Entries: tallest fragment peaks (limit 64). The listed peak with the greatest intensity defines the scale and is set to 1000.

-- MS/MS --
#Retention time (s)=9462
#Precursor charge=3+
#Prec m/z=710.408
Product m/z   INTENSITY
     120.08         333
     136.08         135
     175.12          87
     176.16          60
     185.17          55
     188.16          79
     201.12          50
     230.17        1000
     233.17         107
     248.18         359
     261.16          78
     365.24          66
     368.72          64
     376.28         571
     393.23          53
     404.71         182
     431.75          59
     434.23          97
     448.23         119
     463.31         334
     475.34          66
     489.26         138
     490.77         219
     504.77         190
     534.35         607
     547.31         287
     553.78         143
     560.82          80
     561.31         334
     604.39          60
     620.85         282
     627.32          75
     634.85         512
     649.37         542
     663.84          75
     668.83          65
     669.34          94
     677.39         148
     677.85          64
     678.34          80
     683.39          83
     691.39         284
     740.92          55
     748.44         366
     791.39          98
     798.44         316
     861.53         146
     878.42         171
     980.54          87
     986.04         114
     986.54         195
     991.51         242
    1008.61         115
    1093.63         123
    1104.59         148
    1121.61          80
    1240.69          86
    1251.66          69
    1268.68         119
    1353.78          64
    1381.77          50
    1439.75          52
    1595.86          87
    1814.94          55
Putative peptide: [+229.1629]-YSGRDSLIFLVDASK[+229.1629]
Confidence: 99%
Runners-up: -
Monoisotopic mass: 2128.1934 Da | Matched intensity: 69% | Backbone bonds with an ion: 11 of 14 | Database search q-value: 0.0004 | Source protein: X-ray repair cross-complementing protein 6 (XRCC6, P12956) | Neutral mass: 2128.202 Da
Marked peaks: 120.08 is F immonium, 136.08 is Y immonium, 201.12 is SL internal, 230.17 is whole tag, 233.17 is IF-CO internal, 261.16 is IF internal, 365.24 is a1, 376.28 is y1, 393.23 is b1, 404.71 is b5²⁺, 448.23 is b6²⁺, 463.31 is y2, 504.77 is b7²⁺, 534.35 is y3, 561.31 is b8²⁺, 634.85 is b9²⁺, 649.37 is y4, 691.39 is b10²⁺, 740.92 is b11²⁺, 748.44 is y5, 791.39 is b5-NH3, 798.44 is b12²⁺, 861.53 is y6, 878.42 is b6-NH3, 991.51 is b7-NH3, 1093.63 is a8, 1104.59 is b8-NH3, 1121.61 is b8, 1240.69 is a9, 1251.66 is b9-NH3, 1268.68 is b9, 1353.78 is a10, 1381.77 is b10, 1595.86 is b12

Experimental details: The sample under study is from Homo sapiens. Conditions of this sample: material: lung tissue; clinical group: never-smoker lung adenocarcinoma without EGFR or ALK alteration; extract: tryptic peptides, high-pH reversed-phase fraction, global proteome; fraction: 2. Proteolysis: trypsin. How were the spectra acquired? On Q Exactive, using HCD.